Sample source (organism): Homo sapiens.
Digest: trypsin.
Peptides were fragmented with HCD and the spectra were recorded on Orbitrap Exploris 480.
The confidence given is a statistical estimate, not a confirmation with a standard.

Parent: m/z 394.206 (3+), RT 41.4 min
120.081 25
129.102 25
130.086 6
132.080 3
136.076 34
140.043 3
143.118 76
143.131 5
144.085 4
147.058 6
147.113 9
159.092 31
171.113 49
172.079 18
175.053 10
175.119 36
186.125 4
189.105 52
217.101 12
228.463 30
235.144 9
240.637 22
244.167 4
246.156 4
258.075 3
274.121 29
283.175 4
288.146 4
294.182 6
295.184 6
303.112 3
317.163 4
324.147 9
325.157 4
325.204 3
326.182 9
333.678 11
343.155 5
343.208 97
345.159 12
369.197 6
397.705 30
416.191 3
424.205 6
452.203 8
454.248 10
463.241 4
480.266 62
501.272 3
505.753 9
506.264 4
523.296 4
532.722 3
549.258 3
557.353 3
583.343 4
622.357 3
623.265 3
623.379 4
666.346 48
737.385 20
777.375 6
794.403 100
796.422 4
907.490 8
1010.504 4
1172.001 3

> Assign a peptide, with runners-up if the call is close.
VACIGAWHPAR
Assignment confidence: 99%

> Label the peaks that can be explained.
ion	m/z
a2	143.118
int. AC-CO	147.058
W immonium	159.092
b2	171.113
int. AC	175.053
y1	175.119
int. CI-CO	189.105
int. CI	217.101
y4++	240.637
y2	246.156
b3	274.121
int. WH	324.147
y3-NH3	326.182
y5++	333.678
y3	343.208
int. ACIG	345.159
y6++	369.197
y7++	397.705
int. GAWH	452.203
y8++	454.248
y4-NH3	463.241
y4	480.266
y9++	505.753
y5	666.346
y6	737.385
y7-NH3	777.375
y7	794.403
y8	907.490
y9	1010.504

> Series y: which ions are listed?
y1, y2, y3, y4, y5, y6, y7, y8 and y9.

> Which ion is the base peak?
m/z 794.403 is y7: the last 7 residues (GAWHPAR), charge 1+.

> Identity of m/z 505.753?
The peak at m/z 505.753 is y9++: the last 9 residues (CIGAWHPAR), charge 2+.